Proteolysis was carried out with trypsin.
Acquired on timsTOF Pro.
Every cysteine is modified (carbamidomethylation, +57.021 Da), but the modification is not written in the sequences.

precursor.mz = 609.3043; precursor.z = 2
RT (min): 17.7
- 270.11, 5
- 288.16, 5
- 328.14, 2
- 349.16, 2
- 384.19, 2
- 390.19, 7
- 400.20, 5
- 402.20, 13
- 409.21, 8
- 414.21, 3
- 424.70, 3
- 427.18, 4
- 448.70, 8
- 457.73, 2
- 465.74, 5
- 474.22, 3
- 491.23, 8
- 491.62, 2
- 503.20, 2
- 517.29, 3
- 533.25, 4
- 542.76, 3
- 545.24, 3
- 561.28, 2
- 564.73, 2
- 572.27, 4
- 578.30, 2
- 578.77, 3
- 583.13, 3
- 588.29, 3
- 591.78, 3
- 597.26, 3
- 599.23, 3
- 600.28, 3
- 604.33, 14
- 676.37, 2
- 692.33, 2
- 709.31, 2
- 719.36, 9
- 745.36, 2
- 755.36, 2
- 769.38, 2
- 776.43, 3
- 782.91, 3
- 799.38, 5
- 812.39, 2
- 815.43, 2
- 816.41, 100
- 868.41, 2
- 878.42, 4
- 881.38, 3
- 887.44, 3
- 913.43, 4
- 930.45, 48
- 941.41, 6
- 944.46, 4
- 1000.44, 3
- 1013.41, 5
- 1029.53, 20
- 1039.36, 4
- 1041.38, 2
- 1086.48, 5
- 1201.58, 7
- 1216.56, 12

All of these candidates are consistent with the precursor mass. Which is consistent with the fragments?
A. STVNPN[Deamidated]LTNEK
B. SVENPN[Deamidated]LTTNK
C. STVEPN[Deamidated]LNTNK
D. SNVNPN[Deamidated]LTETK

A, STVNPN[Deamidated]LTNEK. Matched ions (b and y): 8 for A, 1 for B, 4 for C and 0 for D.

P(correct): 98%
Fragment ions: 288.16 [b3], 384.19 [b4-18], 400.20 [y7-17^2], 402.20 [b4], 465.74 [y8^2], 474.22 [y4-17], 604.33 [y5], 719.36 [y6], 799.38 [y7-17], 816.41 [y7], 913.43 [y8-17], 930.45 [y8], 1029.53 [y9]